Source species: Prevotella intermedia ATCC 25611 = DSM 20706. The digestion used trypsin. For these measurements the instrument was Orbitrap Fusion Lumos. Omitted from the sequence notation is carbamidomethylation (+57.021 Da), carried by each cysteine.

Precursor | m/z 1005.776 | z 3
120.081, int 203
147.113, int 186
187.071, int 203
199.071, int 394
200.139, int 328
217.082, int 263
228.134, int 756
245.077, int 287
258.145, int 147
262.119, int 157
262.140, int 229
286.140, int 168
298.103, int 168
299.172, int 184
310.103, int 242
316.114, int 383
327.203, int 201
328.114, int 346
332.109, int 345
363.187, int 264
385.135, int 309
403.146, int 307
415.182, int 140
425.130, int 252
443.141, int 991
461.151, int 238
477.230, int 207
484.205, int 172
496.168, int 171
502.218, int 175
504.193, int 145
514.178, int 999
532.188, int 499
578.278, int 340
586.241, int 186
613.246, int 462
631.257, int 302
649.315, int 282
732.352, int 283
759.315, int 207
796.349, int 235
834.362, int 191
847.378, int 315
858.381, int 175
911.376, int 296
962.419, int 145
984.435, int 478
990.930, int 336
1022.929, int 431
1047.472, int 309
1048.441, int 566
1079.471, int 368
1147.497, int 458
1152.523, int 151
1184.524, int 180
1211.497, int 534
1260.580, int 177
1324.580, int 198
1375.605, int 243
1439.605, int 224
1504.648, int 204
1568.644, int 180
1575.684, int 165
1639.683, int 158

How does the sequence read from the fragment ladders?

Precursor neutral mass is 3014.306 Da (m/z 1005.776, charge state 3+).

y ladder, read from the C-terminal end, beginning with water plus a proton (19.018):
y1 147.113: +128.095 = K
y2 262.140: +115.027 = D
y3 363.187: +101.047 = T
y4 477.230: +114.043 = N
y5 578.278: +101.048 = T
y6 649.315: +71.037 = A
y7 796.349: +147.034 = M(+15.99)
y8 911.376: +115.027 = D
y9 1048.441: +137.065 = H
y10 1211.497: +163.056 = Y
y11 1324.580: +113.083 = L/I
y12 1439.605: +115.025 = D
y13 1568.644: +129.039 = E
y14 1639.683: +71.039 = A
Last y -> MH+ (whole peptide): 1375.63 = unidentified residues

b-ion series, N-terminus onward, starting at 1.007 (a proton):
b2 217.082: +216.075 = perhaps D + T, or E + S (order unknown)
b4 461.151: +244.069 = perhaps D + E, or M(+15.99) + P (order unknown)
b5 532.188: +71.037 = A
b6 631.257: +99.069 = V
b7 759.315: +128.058 = Q
b8 858.381: +99.066 = V

Across the two ladders, b 858.381 to the complement of y 1639.683: 518.26 = unidentified residues

Together the steps give {216.075}{244.069}AVQV{518.26}AEDLYHDM(ox)ATNTDK, with each open stretch written as its mass. I and L are not distinguished.

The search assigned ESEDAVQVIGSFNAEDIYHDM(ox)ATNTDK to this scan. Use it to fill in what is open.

The gap of 216.075 is ES, calculated 216.075.
The gap of 244.069 is ED, calculated 244.070.
The gap of 518.26 is IGSFN, calculated 518.249.
Its calculated mass is 3014.309 Da, and the precursor gives 3014.306.

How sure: 99%
Annotation:
147.113,y1
262.140,y2
363.187,y3
477.230,y4
578.278,y5
649.315,y6
796.349,y7
911.376,y8
1048.441,y9
1211.497,y10
1324.580,y11
1439.605,y12
1568.644,y13
1639.683,y14
1022.929,y18(2+)
1079.471,y19(2+)
217.082,b2
461.151,b4
532.188,b5
631.257,b6
759.315,b7
858.381,b8
732.352,y7-64
847.378,y8-64
984.435,y9-64
1147.497,y10-64
1260.580,y11-64
1375.605,y12-64
1504.648,y13-64
1575.684,y14-64
990.930,y18-64(2+)
1047.472,y19-64(2+)
1184.524,y21-17(2+)
199.071,b2-18
328.114,b3-18
443.141,b4-18
514.178,b5-18
613.246,b6-18
504.193,a5
187.071,internal DA
200.139,internal VQ-28
228.134,internal VQ
245.077,internal ED
258.145,internal IGS
262.119,internal FN
286.140,internal DAV
298.103,internal EDA-18
299.172,internal AVQ
316.114,internal EDA
327.203,internal VQV
332.109,internal SED
403.146,internal SEDA
415.182,internal EDAV
120.081,F immonium